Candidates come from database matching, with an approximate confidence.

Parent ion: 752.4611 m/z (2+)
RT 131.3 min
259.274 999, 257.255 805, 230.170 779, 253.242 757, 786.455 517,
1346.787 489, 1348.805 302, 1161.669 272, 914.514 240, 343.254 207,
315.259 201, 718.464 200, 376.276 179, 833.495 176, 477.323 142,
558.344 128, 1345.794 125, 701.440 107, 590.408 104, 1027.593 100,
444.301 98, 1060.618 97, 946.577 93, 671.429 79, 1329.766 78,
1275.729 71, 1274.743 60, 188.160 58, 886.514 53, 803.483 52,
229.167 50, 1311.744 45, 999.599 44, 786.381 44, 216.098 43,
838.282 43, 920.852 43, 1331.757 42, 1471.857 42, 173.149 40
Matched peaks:
376.276,y1+ +K[+229.1629]
477.323,y2+ +T
590.408,y3+ +L
718.464,y4+ +Q
833.495,y5+ +D
946.577,y6+ +L
1060.618,y7+ +N
1161.669,y8+ +T
343.254,b1+ +[+229.1629]-I
444.301,b2+ +T
558.344,b3+ +N
671.429,b4+ +L
786.455,b5+ +D
914.514,b6+ +Q
1027.593,b7+ +L
701.440,y4-NH3+
315.259,a1+
886.514,a6+
999.599,a7+
230.170,cleaved tag
Proposed peptide: [+229.1629]-ITNLDQLTK[+229.1629] (almost certain)
Elemental formula: C61[13C]8H120N14[15N]2O20
Bond coverage: 8 of 8
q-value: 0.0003
Protein match: Protein phosphatase 1 regulatory subunit 7 (MGAL_10B039759, A0A8B6H4S7)
Species: Mytilus galloprovincialis
Observed mass: 1502.908 Da
Residues the ladder does not order: none

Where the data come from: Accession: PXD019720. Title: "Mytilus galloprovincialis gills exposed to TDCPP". The sample was taken from Mytilus galloprovincialis. Recorded for this sample: run type: fraction series; material: gills; mixed conditions: control, solvent control (acetone) and TDCPP 10 µg/L at 7 and 28 days; extract: high pH reversed-phase peptide fraction; fraction: fraction 6. The peptides come from proteins digested with trypsin. MS/MS acquired on LTQ Orbitrap Elite.